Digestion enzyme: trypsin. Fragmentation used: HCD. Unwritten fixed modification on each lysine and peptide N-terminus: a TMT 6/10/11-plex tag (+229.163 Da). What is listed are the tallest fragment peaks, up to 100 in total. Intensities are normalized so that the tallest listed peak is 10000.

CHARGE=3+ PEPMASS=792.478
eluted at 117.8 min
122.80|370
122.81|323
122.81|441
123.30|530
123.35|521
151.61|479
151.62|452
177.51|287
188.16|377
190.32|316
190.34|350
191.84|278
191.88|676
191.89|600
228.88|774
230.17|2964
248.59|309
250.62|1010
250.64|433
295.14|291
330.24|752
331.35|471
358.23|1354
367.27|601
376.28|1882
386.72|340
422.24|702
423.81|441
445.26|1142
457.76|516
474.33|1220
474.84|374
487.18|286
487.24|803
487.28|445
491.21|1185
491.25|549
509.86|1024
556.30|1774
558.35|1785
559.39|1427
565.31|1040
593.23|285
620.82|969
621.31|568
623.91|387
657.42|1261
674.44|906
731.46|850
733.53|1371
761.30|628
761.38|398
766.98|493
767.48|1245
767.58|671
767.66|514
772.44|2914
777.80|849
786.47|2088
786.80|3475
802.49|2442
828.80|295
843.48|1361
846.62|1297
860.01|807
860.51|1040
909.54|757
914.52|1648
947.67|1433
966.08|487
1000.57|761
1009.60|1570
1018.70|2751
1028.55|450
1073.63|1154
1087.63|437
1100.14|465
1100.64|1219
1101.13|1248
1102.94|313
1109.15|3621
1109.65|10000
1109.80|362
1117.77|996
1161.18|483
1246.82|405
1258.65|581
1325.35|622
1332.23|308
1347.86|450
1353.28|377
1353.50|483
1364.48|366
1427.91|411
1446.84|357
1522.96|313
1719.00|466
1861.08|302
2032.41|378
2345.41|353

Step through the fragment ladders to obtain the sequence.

Precursor at m/z 792.478 and 3+, hence neutral mass 2374.412 Da.

Beginning at water plus a proton (19.018), read the y ions from the C-terminus:
y1 376.28: +357.26 = K(+229.16)
y2 733.53: +357.25 = K(+229.16)
y3 846.62: +113.09 = L/I
y4 947.67: +101.05 = T
y5 1018.70: +71.03 = A
y6 1117.77: +99.07 = V
y7 1246.82: +129.05 = E
y8 1347.86: +101.04 = T
y? 1719.00: +371.14 = a stretch of undetermined residues
Intact peptide (MH+) less the final y ion: 656.42 = a stretch of undetermined residues

b ladder (N-terminus first), start = proton (1.007):
b1 358.23: +357.22 = Q with the terminal +229.16
b2 445.26: +87.03 = S
b3 558.35: +113.09 = L/I
b4 657.42: +99.07 = V
b5 772.44: +115.02 = D
b6 843.48: +71.04 = A
b7 914.52: +71.04 = A
b8 1028.55: +114.03 = N
b10 1258.65: +230.10 = a gap that fits E + T, or M + V (order open)

The matching peptide is QSLVDAANTEVATLKK; 2374.404 Da is its calculated mass. The masses do not tell L from I, so that choice is not read from the ladders.

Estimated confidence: 99%
Peak labels: cleaved tag = 230.17, a1 = 330.24, b1 = 358.23, y2^2 = 367.27, y1 = 376.28, y3^2 = 423.81, b2 = 445.26, y4^2 = 474.33, y5^2 = 509.86, b3 = 558.35, y6^2 = 559.39, y7^2 = 623.91, b4 = 657.42, y8^2 = 674.44, y9^2 = 731.46, y2 = 733.53, y10^2 = 766.98, b5 = 772.44, prec-H2O^3 = 786.47, prec-NH3^3 = 786.80, y11^2 = 802.49, b6 = 843.48, y3 = 846.62, y12^2 = 860.01, y12^2 iso1 = 860.51, y13^2 = 909.54, b7 = 914.52, y4 = 947.67, y14^2 = 966.08, b15^2 = 1000.57, y15^2 = 1009.60, y5 = 1018.70, b8 = 1028.55, y6 = 1117.77, y7 = 1246.82, b10 = 1258.65, y8 = 1347.86, y12 = 1719.00